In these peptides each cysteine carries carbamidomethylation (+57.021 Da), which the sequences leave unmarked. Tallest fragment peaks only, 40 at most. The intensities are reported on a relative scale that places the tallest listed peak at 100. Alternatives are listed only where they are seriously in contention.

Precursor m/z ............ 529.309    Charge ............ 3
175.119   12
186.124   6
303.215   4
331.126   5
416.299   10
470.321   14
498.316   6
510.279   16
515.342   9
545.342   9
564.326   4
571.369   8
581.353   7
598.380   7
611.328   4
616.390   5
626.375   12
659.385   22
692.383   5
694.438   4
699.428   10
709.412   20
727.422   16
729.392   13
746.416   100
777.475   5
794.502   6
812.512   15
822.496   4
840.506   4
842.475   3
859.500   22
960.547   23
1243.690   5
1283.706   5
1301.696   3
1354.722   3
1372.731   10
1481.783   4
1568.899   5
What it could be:
#1 RKNVQTISNEIKR, 0.99
Chemical formula: C66H120N24O21; Calculated monoisotopic mass: 1584.9060 Da; Explained intensity: 75%; Bond coverage: 9 of 12; Protein: ATP synthase F(0) complex subunit B1, mitochondrial (asb-1, Q20053); Precursor neutral mass: 1584.905 Da; Order not fixed by the main ion series: R1-V4
Explained peaks:
ion	m/z
y1	175.12
y2	303.22
internal SNE	331.13
y3	416.30
a4	470.32
b4	498.32
y4	545.34
a5	598.38
b5	626.38
y5	659.39
a6	699.43
b6-H2O	709.41
b6	727.42
y6-NH3	729.39
y6	746.42
a7	812.51
b7-H2O	822.50
b7	840.51
y7-NH3	842.48
y7	859.50
y8	960.55
b11	1283.71

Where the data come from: Species sampled: Caenorhabditis elegans. Conditions of this sample: strain: syp-4::ha(ie29); gfp::cosa-1(meIs8); genotype: HA-tagged SYP-4, GFP-tagged COSA-1; material: meiotic nuclei from germline; time: young adult (48 hours after L1); medium: peptone-enriched nematode growth medium with E. coli OP50; treatment: bait: anti-HA antibody (SYP-4::HA); extract: anti-HA immunoprecipitation, in-gel digestion. For digestion, chymotrypsin was used.